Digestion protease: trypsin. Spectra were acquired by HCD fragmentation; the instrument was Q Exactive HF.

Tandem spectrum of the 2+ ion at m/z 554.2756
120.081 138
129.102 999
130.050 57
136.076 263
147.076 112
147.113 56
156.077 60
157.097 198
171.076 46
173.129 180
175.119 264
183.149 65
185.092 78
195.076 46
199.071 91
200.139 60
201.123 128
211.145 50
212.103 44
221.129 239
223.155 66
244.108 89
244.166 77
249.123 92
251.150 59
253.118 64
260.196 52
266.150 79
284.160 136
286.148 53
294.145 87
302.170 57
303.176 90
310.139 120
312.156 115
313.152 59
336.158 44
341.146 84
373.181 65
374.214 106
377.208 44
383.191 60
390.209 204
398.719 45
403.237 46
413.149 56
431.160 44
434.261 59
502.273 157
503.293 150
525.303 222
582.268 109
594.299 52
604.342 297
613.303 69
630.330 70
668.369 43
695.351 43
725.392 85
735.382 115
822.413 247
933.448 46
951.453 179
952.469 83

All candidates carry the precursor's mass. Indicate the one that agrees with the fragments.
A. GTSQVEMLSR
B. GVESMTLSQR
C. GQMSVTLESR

Answer B: GVESMTLSQR. Tally of matched b and y ions: 2 for A, 9 for B and 2 for C.

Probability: 0.99
Fragment annotation:
| m/z | ion |
|---|---|
| 129.102 | a2 |
| 604.342 | y5 |
| 175.119 | y1 |
| 822.413 | y7 |
| 390.209 | y3 |
| 157.097 | b2 |
| 951.453 | y8 |
| 503.293 | y4 |
| 284.160 | int. TLS-H2O |
| 735.382 | y6 |
| 303.176 | y2 |
| 373.181 | y3-NH3 |
| 302.170 | int. TLS |
| 286.148 | y2-NH3 |